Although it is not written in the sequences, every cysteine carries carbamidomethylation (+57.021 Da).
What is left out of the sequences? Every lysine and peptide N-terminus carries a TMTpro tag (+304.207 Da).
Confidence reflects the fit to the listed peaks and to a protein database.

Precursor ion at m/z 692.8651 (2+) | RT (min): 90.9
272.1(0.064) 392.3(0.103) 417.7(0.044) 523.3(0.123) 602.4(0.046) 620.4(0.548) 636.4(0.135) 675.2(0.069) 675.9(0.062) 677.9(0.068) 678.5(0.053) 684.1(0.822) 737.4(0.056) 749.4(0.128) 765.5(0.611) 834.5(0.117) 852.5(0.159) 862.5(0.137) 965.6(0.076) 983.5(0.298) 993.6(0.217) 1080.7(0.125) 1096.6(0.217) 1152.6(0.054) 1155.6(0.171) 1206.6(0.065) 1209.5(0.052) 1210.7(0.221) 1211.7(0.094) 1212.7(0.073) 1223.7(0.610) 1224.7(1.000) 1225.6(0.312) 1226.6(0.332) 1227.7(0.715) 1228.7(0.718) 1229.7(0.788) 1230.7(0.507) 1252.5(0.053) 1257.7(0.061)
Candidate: SMLESMLNR 99%
Mods: only the fixed ones
Calculated monoisotopic mass: 1383.7175 Da
Cleavages seen: 8 of 8
Taxon: Homo sapiens
Order taken from the database: none
Annotation:
272.1(0.064)[y2-NH3+] 392.3(0.103)[b1+] 417.7(0.044)[?] 523.3(0.123)[b2+] 602.4(0.046)[y5-H2O+] 620.4(0.548)[y5+] 636.4(0.135)[b3+] 675.2(0.069)[?] 675.9(0.062)[?] 677.9(0.068)[?] 678.5(0.053)[?] 684.1(0.822)[precursor-H2O++] 737.4(0.056)[a4+] 749.4(0.128)[y6+] 765.5(0.611)[b4+] 834.5(0.117)[b5-H2O+] 852.5(0.159)[b5+] 862.5(0.137)[y7+] 965.6(0.076)[b6-H2O+] 983.5(0.298)[b6+] 993.6(0.217)[y8+] 1080.7(0.125)[?] 1096.6(0.217)[b7+] 1152.6(0.054)[?] 1155.6(0.171)[?] 1206.6(0.065)[?] 1209.5(0.052)[?] 1210.7(0.221)[b8+] 1211.7(0.094)[b8+ isotope] 1212.7(0.073)[?] 1223.7(0.610)[?] 1224.7(1.000)[?] 1225.6(0.312)[?] 1226.6(0.332)[?] 1227.7(0.715)[?] 1228.7(0.718)[?] 1229.7(0.788)[?] 1230.7(0.507)[?] 1252.5(0.053)[?] 1257.7(0.061)[?]

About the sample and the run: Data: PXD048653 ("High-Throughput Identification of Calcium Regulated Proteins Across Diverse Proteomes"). Origin (species): Homo sapiens. Recorded for this sample: strain: HEK293T; material: cell lysate, soluble fraction after heating; treatment: thermal gradient 42-62 °C (PISA); fraction: 2. The proteins had been digested by trypsin. Acquisition details: instrument Orbitrap Eclipse, fragmentation CID. Fragments were measured at unit resolution, so match them within 0.5 m/z.